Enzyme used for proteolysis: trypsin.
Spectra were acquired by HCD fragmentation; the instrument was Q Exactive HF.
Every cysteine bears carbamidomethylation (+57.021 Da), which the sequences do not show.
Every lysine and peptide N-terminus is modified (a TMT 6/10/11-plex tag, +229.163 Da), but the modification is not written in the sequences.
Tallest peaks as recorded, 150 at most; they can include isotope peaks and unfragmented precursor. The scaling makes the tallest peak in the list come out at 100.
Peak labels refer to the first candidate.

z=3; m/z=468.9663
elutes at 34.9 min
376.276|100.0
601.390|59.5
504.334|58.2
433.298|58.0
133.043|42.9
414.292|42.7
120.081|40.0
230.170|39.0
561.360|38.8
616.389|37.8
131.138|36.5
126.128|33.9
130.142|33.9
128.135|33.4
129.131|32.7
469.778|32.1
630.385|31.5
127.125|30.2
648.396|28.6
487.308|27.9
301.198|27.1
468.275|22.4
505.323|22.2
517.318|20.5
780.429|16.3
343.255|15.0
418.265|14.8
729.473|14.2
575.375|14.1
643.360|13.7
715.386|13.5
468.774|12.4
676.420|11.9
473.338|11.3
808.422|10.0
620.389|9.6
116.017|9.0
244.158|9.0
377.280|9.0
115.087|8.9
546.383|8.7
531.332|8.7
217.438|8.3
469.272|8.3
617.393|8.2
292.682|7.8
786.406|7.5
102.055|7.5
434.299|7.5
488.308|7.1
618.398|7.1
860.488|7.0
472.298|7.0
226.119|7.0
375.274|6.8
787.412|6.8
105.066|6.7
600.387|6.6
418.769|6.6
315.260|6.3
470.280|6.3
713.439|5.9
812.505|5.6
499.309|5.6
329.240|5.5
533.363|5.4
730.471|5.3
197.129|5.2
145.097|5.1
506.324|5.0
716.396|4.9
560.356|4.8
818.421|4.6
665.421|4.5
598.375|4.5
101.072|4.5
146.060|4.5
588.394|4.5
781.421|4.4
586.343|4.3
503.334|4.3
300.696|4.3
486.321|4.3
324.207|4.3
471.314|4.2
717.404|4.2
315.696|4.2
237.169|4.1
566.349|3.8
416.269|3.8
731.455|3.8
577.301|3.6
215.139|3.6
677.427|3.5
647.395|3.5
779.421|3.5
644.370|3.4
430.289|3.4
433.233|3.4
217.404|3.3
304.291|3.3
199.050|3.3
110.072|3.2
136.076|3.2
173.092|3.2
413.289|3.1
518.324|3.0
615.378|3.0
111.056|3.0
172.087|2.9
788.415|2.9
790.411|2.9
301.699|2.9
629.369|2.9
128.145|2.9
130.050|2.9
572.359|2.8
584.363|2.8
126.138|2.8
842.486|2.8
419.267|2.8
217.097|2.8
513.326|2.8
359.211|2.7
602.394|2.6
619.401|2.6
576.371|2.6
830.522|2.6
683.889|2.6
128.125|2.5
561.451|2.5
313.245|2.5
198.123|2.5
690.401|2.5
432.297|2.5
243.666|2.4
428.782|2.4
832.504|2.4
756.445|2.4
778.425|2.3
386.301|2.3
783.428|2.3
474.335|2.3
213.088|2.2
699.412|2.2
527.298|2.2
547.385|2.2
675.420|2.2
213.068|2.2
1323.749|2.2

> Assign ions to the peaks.
376.276  y_1 +K
504.334  y_2 +Q
575.375  y_3 +A
676.420  y_4 +T
329.240  b_1 +V
416.269  b_2 +S
517.318  b_3 +T
616.389  b_4 +V
729.473  b_5 +L
830.522  b_6 +T
486.321  y_2-H2O
487.308  y_2-NH3
244.158  y_2-NH3^2
499.309  b_3-H2O
598.375  b_4-H2O
812.505  b_6-H2O
588.394  a_4
101.072  immonium Q
230.170  whole tag
126.128  reporter
127.125  reporter
128.125  reporter
128.135  reporter
129.131  reporter
130.142  reporter
131.138  reporter
377.280  y_1 isotope
488.308  y_2-NH3 isotope
518.324  b_3 isotope
617.393  b_4 isotope
677.427  y_4 isotope
730.471  b_5 isotope

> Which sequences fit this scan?
VSTVLTAQK - 99%

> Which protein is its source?
Serotransferrin (Tf, P12346), residues 616 to 624; the same sequence is also encoded elsewhere (other genes: 1).

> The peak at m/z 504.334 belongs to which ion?
m/z 504.334 is assigned as y_2, that is, the last 2 residues (QK), charge 1+.

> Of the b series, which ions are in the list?
b1, b2, b3, b4, b5 and b6.